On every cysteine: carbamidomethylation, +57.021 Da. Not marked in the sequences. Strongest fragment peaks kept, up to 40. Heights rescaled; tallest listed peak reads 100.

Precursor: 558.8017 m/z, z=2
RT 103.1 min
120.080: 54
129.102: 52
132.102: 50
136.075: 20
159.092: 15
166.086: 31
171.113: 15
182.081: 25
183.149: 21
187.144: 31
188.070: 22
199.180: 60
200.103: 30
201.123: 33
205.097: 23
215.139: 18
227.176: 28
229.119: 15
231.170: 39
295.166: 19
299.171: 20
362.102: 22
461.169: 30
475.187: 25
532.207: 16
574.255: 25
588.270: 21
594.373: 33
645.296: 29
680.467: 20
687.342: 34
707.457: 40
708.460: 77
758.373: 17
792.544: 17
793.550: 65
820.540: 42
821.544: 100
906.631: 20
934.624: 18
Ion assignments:
m/z 132.102: y(1)+
m/z 199.180: a(2)+
m/z 227.176: b(2)+
m/z 231.170: y(2)+
m/z 588.270: b(5)+
m/z 687.342: b(6)+
m/z 758.373: b(7)+
Proposed sequence: LIDDMVAQVL - confident
Modifications: none
Monoisotopic mass: 1115.5896 Da
Mass error: -0.7 ppm
Explained intensity: 20%
Backbone bonds with an ion: 6 of 9
Species: Homo sapiens
Precursor neutral mass: 1115.589 Da
Cleavage: one end was not made by the enzyme

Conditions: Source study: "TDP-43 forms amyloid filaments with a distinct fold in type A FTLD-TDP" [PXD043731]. This one is from Homo sapiens. Protease for the digest: chymotrypsin. Recorded with HCD fragmentation (instrument: Orbitrap Eclipse).